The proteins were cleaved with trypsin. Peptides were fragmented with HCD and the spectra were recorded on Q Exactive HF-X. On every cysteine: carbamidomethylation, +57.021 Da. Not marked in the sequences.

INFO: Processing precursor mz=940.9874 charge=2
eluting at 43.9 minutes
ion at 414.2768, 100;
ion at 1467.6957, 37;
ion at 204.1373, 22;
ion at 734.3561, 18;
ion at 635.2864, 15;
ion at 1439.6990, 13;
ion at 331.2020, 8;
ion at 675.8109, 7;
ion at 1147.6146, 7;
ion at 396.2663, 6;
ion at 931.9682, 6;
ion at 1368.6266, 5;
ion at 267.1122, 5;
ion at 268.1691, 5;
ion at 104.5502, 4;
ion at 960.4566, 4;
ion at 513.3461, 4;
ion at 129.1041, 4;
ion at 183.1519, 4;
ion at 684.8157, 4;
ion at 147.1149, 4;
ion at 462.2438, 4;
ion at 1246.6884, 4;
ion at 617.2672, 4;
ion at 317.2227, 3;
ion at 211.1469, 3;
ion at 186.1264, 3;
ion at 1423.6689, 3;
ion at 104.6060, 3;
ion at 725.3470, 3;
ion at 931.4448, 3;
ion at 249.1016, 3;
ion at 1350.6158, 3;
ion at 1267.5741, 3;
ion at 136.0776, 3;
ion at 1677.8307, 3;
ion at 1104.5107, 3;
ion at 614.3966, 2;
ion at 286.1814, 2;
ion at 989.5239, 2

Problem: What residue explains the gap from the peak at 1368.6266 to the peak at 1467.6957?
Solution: Subtraction gives 99.0691, which matches the residue mass of valine (V) (99.0684).

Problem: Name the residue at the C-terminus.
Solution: Lysine, K.

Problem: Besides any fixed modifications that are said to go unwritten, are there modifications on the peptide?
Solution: No.

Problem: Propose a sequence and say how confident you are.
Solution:
1. SFREDVPEGSYTVPLGK (0.99)

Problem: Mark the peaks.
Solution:
129.1041: y(1)-H2O
136.0776: immonium Y
147.1149: y(1)
183.1519: internal-PL-CO
186.1264: y(2)-H2O
204.1373: y(2)
211.1469: internal-PL
268.1691: internal-PLG
317.2227: y(3)
396.2663: y(4)-H2O
414.2768: y(4)
513.3461: y(5)
614.3966: y(6)
635.2864: b(5)
675.8109: b(12)-H2O(2+)
684.8157: b(12)(2+)
725.3470: b(13)-H2O(2+)
734.3561: b(6)
960.4566: b(8)
1104.5107: b(10)
1147.6146: y(11)
1246.6884: y(12)
1267.5741: b(11)
1350.6158: b(12)-H2O
1368.6266: b(12)
1439.6990: a(13)
1467.6957: b(13)
1677.8307: b(15)